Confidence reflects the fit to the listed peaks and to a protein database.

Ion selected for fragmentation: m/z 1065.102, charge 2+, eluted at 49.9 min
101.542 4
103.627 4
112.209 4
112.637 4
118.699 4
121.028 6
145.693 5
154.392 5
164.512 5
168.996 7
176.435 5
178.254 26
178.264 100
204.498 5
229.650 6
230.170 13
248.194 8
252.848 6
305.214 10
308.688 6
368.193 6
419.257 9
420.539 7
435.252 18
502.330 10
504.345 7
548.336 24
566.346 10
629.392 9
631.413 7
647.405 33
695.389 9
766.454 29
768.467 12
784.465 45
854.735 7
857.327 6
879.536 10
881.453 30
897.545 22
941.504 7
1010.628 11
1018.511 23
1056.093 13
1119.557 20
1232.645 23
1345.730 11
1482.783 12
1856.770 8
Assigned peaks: none made
Best hit: unknown
Neutral mass: 2128.189 Da

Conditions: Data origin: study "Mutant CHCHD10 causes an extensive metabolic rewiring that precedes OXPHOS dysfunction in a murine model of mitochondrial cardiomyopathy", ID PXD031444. Organism: Mus musculus. The sample: material: heart. Digestion enzyme: trypsin. Fragment spectra were generated by HCD and measured on Orbitrap Fusion Lumos.